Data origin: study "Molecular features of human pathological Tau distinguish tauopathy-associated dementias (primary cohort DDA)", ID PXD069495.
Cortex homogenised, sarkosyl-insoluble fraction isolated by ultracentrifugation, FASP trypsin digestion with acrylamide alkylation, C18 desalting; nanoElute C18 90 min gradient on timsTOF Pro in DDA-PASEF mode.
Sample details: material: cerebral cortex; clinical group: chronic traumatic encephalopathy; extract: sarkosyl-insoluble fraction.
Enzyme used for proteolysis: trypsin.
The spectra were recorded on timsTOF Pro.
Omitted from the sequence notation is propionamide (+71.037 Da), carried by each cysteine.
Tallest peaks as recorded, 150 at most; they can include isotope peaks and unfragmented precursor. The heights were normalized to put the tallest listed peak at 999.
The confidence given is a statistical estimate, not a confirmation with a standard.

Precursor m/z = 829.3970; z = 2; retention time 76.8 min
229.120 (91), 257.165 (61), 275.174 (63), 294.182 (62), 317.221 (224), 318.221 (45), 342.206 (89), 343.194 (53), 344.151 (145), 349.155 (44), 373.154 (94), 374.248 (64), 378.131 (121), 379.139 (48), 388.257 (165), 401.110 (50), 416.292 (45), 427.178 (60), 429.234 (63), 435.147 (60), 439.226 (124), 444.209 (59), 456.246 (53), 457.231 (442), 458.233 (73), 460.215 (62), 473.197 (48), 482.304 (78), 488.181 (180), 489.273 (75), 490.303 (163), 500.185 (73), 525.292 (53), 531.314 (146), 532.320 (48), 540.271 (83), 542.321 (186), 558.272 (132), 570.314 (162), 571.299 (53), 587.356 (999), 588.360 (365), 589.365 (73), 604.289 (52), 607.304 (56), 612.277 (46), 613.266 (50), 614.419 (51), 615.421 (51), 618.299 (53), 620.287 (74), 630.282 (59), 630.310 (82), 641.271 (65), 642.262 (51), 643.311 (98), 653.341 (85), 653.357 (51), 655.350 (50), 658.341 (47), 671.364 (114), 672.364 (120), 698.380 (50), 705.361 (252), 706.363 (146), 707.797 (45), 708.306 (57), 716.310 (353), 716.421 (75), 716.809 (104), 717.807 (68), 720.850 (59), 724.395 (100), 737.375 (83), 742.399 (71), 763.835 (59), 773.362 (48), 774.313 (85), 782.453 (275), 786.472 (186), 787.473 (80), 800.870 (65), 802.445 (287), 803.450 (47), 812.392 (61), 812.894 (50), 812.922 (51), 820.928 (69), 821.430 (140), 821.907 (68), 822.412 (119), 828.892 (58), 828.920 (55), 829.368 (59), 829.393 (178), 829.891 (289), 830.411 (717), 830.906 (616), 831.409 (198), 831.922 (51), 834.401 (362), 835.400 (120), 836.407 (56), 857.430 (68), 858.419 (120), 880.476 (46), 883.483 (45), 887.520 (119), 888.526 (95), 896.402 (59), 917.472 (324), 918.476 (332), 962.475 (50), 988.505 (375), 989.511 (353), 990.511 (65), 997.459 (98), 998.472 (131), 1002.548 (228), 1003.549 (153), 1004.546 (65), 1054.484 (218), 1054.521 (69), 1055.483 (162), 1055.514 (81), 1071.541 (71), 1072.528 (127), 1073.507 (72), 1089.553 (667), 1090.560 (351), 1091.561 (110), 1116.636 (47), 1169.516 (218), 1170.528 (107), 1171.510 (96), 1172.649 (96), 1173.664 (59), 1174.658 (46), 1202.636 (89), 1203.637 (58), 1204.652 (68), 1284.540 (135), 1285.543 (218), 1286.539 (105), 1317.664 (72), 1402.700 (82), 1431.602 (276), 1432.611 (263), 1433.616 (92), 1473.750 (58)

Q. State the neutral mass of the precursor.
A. 1656.779 Da [(m/z − 1.00728) × 2].

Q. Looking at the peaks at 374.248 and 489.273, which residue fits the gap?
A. Spacing 115.025 -> aspartate (D), residue mass 115.027.

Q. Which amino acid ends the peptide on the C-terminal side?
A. Lysine, K.

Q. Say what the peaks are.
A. 317.221 is y(3), 318.221 is y(3) 13C, 374.248 is b(3), 416.292 is y(4), 489.273 is b(4), 531.314 is y(5), 532.320 is y(5) 13C, 604.289 is b(5), 643.311 is b(6)-H2O, 705.361 is y(6), 706.363 is y(6) 13C, 707.797 is y(12)-NH3 2+, 716.310 is y(12) 2+, 716.809 is y(12) 2+ 13C, 763.835 is y(13)-H2O 2+, 829.393 is prec 2+, 829.891 is prec 2+ 13C, 834.401 is y(7), 835.400 is y(7) 13C, 836.407 is y(7) 13C2, 997.459 is y(8), 1054.484 is y(9), 1055.483 is y(9) 13C, 1169.516 is y(10), 1170.528 is y(10) 13C, 1284.540 is y(11), 1431.602 is y(12), 1432.611 is y(12) 13C, 1433.616 is y(12) 13C2

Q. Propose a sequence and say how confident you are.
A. LLFDDGYECDVLGK (0.99)
Likely also present: LDLDLTADSQPPVFK/2 at m/z 829.94, with 229.120 is b(2), 294.182 is y(2), 457.231 is b(4), 490.303 is y(4), 570.314 is b(5), 587.356 is y(5), 671.364 is b(6), 742.399 is b(7), 802.445 is y(7), 857.430 is b(8), 917.472 is y(8), 988.505 is y(9), 1089.553 is y(10), 1202.636 is y(11), 1317.664 is y(12)